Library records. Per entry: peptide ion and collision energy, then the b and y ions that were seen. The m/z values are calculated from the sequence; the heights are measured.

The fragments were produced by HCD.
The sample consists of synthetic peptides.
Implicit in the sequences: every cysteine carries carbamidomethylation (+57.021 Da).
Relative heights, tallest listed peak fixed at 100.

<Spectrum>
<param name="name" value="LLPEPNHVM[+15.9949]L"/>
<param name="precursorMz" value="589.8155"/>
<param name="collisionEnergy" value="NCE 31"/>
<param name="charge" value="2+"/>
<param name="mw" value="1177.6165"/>
<m_z>132.10 227.18 279.14 363.68 378.21 476.73 515.26 533.27 629.31 726.36 855.40 952.46</m_z>
<rel>2 13 10 5 4 65 9 1 3 100 10 44</rel>
<assignment>"y1" "b2" "y2" "y6^2" "y3" "y8^2" "y4" "y9^2" "y5" "y6" "y7" "y8"</assignment>
</Spectrum>

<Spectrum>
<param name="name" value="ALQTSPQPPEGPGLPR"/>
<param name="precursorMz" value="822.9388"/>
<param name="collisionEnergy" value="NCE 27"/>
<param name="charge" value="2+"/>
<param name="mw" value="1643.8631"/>
<m_z>185.13 272.17 313.19 414.23 460.25 501.27 539.33 572.81 596.35 598.32 616.33 725.39 726.38 730.88 822.45 823.43 919.50 920.48 1047.56 1049.53 1106.55 1144.61 1231.64 1332.69 1373.71</m_z>
<rel>6 15 14 6 15 14 4 16 9 1 6 1 8 4 13 15 68 21 4 1 1 100 16 15 2</rel>
<assignment>"b2" "y2" "b3" "b4" "y9^2" "b5" "y5" "y11^2" "y6" "b6" "y12^2" "y7" "b7" "y14^2" "y8" "b8" "y9" "b9" "y10" "b10" "b11" "y11" "y12" "y13" "b14"</assignment>
</Spectrum>

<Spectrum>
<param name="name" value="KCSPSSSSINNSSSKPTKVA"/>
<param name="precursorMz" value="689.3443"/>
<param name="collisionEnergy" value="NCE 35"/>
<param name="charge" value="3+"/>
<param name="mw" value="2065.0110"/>
<m_z>189.12 289.13 317.22 376.16 409.24 411.18 418.27 452.76 509.78 515.32 524.74 560.25 566.80 581.76 625.28 643.41 647.28 730.45 734.31 817.48 821.35 845.93 875.41 889.45 904.51 934.43 939.45 969.47 1018.55 1048.47 1132.60</m_z>
<rel>63 43 20 40 10 8 5 10 10 80 8 20 25 15 23 12 30 25 30 43 100 45 15 45 35 47 53 12 35 28 35</rel>
<assignment>"y2" "b2" "y3" "b3" "y8^2" "b8^2" "y4" "y9^2" "y10^2" "y5" "b10^2" "b5" "y11^2" "b11^2" "b12^2" "y6" "b6" "y7" "b7" "y8" "b8" "y17^2" "b17^2" "y18^2" "y9" "b9" "b18^2" "y19^2" "y10" "b10" "y11"</assignment>
</Spectrum>